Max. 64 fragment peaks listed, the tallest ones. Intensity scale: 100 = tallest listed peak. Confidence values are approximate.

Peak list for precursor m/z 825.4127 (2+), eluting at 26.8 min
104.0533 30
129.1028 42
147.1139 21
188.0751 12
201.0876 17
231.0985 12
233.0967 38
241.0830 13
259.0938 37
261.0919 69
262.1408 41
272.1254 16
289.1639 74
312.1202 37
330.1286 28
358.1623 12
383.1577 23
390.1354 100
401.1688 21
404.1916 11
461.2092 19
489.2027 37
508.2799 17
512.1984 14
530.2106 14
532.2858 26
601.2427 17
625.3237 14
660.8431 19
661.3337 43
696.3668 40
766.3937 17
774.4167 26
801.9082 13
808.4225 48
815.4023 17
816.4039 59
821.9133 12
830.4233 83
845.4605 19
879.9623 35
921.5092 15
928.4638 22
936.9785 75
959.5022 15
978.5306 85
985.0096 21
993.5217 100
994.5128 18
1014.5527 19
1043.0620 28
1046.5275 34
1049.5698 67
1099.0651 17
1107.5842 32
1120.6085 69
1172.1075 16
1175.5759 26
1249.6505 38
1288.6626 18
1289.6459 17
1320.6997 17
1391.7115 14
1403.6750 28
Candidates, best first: {"EEAAEAAGLGKDFVDK": "99%"}
Modified residues: none | Chemical formula: C71H112N18O27 | Calculated mass: 1648.7944 Da | Precursor mass error: +9.9 ppm | Intensity explained: 41% | Bonds covered: 11 of 15 | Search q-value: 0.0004 | Neutral mass: 1648.811 Da | Order taken from the database: G10-D12, F13-V14
Assigned peaks:
* 147.1139 = y1
* 262.1408 = y2
* 508.2799 = y4
* 808.4225 = y7
* 921.5092 = y8
* 978.5306 = y9
* 1049.5698 = y10
* 1120.6085 = y11
* 1249.6505 = y12
* 625.3237 = y12^2
* 1320.6997 = y13
* 660.8431 = y13^2
* 1391.7115 = y14
* 696.3668 = y14^2
* 259.0938 = b2
* 330.1286 = b3
* 401.1688 = b4
* 530.2106 = b5
* 601.2427 = b6
* 129.1028 = y1-H2O
* 241.0830 = b2-H2O
* 312.1202 = b3-H2O
* 383.1577 = b4-H2O
* 512.1984 = b5-H2O
* 231.0985 = a2
* 816.4039 = precursor-H2O^2
* 272.1254 = internal-EAA

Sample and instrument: Taxonomy: Desulfofundulus sp. TPOSR. Sample details: strain: TPOSR (DSM 110707); genome: GCF_011393055.1; material: cells; time: mid-exponential phase. Digestion: trypsin. MS/MS on Orbitrap Exploris 480, fragmentation by HCD.